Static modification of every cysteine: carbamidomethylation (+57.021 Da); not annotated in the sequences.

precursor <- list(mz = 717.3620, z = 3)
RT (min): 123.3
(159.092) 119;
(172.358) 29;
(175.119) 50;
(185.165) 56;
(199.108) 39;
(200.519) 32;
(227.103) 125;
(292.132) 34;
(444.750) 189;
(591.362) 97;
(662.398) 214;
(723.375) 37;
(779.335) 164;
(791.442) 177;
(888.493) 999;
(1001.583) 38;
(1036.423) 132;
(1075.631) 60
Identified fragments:
175.119  y1 +R
591.362  y5
662.398  y6 +A
791.442  y7 +E
888.493  y8 +P
444.750  y8^2+
1001.583  y9 +L
292.132  b2 +YQ
1036.423  b9
199.108  internal-PE-CO
227.103  internal-PE
Candidate: YQNGETLDDLLPEAFAVVR
Est. probability: 90%
Mods: none
Theoretical neutral mass: 2149.0691 Da
Intensity explained: 81%
Cleavages seen: 8 of 18
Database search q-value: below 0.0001
Source protein: Protein translocase subunit SecA (secA, Q8DSF0)
Organism: Streptococcus mutans
Measured neutral mass: 2149.064 Da
Residues whose order the peaks leave open: Y1-Q2, N3-D9, F15-V18

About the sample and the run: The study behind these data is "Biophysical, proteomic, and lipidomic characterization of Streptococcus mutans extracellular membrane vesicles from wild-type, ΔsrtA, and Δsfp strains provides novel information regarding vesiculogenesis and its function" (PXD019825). This sample is of Streptococcus mutans serotype C origin. Conditions of this sample: material: cytoplasmic membrane; medium: Terleckyj defined medium; genotype: sfp deletion. Protease: trypsin. What were the spectra measured on? Q Exactive HF.